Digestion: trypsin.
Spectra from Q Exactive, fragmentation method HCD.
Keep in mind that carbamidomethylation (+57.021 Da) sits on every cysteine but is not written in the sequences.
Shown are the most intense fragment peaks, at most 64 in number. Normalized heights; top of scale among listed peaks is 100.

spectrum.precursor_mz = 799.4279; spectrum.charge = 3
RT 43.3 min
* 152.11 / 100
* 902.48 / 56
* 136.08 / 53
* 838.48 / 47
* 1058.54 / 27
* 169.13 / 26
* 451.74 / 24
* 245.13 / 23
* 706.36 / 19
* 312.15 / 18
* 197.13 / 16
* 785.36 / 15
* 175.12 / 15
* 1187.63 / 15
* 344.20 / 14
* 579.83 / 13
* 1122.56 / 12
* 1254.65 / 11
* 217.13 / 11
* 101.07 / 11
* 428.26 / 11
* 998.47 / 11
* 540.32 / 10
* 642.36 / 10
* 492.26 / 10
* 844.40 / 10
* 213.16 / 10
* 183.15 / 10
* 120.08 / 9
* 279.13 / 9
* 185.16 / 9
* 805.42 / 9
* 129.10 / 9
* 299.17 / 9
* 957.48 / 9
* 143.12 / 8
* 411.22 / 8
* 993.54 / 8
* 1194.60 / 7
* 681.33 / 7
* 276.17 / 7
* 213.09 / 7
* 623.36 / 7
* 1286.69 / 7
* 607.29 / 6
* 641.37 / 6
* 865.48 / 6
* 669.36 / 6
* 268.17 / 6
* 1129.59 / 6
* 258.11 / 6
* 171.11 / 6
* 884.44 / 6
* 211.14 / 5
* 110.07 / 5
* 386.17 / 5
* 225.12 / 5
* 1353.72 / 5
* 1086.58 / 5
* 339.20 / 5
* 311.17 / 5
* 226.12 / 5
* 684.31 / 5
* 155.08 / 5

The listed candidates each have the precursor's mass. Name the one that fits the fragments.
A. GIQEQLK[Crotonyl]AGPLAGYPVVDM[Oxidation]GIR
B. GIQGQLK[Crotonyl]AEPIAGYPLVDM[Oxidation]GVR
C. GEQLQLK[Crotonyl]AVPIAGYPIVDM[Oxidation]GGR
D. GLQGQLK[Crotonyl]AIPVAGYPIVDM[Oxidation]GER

Best fit: A
Count the b and y ions that match: 13 for A, 8 for B, 4 for C and 3 for D.

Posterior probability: 99%
Annotation: 902.48 -> y8; 136.08 -> imm. Y; 838.48 -> y8-64; 451.74 -> y8^2; 706.36 -> y6; 175.12 -> y1; 1122.56 -> y10; 101.07 -> imm. Q; 428.26 -> y4-64; 642.36 -> y6-64; 492.26 -> y4; 805.42 -> y7; 299.17 -> b3; 143.12 -> a2; 411.22 -> int. PVVD; 993.54 -> b9; 607.29 -> y5; 641.37 -> a6; 865.48 -> b7; 669.36 -> b6; 268.17 -> int. GPL; 171.11 -> b2; 386.17 -> int. QEQ; 339.20 -> int. AGPL; 226.12 -> int. AGP